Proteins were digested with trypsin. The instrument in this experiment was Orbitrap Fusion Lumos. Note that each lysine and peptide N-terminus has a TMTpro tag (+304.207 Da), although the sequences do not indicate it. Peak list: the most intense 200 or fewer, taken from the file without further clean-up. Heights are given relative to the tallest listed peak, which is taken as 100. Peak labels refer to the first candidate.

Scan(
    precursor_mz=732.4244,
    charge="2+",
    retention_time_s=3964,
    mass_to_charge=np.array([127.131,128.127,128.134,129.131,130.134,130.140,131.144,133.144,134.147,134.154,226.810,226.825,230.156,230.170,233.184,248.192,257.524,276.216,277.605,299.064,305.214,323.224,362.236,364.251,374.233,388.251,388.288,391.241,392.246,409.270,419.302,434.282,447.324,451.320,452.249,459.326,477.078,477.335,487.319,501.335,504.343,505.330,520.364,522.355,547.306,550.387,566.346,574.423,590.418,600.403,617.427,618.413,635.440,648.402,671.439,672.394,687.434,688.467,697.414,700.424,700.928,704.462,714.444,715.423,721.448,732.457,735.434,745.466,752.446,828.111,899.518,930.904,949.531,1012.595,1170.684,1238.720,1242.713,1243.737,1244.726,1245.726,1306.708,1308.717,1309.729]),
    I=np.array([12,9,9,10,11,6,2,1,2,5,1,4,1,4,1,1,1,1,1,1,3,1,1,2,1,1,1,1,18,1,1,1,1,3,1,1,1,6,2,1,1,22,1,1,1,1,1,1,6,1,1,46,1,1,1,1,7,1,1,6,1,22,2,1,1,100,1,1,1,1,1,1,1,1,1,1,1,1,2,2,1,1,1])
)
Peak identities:
y1 +K 451.320
y2 +D 566.346
y4 +SV 752.446
y5 +F 899.518
y6 +I 1012.595
b1 +M[Oxidation] 452.249
b2-CH4SO 501.335
b3-CH4SO 648.402
b4-CH4SO 735.434
b6-CH4SO 949.531
p-CH4SO 2+ 700.424
whole tag 305.214
tag reporter 127.131
tag reporter 128.127
tag reporter 128.134
tag reporter 129.131
tag reporter 130.134
tag reporter 130.140
tag reporter 131.144
tag reporter 133.144
tag reporter 134.147
tag reporter 134.154
p-CH4SO 2+ 13C 700.928
Possible peptides:
1. M[Oxidation]IFSVDK (prob. 90%)
Formula: C54[13C]14H112N10[15N]4O18S; Error: -0.6 ppm; Explained intensity: 24%; Precursor neutral mass: 1462.834 Da